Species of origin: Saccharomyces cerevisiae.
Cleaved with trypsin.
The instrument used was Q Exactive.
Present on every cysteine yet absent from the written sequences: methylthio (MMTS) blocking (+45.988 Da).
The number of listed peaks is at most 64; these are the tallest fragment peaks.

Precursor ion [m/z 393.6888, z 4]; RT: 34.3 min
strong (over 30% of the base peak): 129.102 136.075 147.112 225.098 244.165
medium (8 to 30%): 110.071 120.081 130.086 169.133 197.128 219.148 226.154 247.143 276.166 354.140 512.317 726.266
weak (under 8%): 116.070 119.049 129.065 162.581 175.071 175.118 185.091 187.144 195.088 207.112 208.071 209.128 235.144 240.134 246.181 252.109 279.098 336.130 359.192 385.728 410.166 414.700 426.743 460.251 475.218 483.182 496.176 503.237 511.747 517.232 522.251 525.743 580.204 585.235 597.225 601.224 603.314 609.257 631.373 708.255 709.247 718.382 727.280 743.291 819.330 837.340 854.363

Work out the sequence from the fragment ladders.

Precursor (4+) at m/z 393.6888: neutral mass 1570.726 Da.

The y series is read from the C-terminus and starts from water plus a proton (19.018):
y1 147.112: +128.094 = K
y2 244.165: +97.053 = P
y3 359.192: +115.027 = D
y4 522.251: +163.059 = Y
y6 718.382: +196.131 = a gap consistent with P + V
Delta (MH+ - last y): 853.35 = residues left unassigned

b ions in order from the N-terminus, measured from a proton (1.007):
b2 225.098: +224.091 = a gap consistent with H + S
b3 354.140: +129.042 = E
b4 483.182: +129.042 = E
b5 597.225: +114.043 = N
b6 726.266: +129.041 = E
b7 854.363: +128.097 = K

Partial sequence: <gap 224.091>EENEK<gap 196.131>YDPK.

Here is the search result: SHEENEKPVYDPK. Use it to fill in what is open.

224.091 = SH (calculated 224.091)
196.131 = PV (calculated 196.121)
Peptide mass: 1570.726 Da (calculated).

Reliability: near certain, 99%
Matched peaks: y1 (147.112); y2 (244.165); y3 (359.192); y4 (522.251); y6 (718.382); b2 (225.098); b3 (354.140); b4 (483.182); b5 (597.225); b6 (726.266); b7 (854.363); b9++ (525.743); y1-H2O (129.102); y1-NH3 (130.086); y2-H2O (226.154); y5-H2O (603.314); b3-H2O (336.130); b5-NH3 (580.204); b6-H2O (708.255); b6-NH3 (709.247); b7-NH3 (837.340); b9-NH3++ (517.232); int PV-CO (169.133); int PV (197.128); int YD (279.098); int PVYD (475.218); H immonium (110.071); Y immonium (136.075)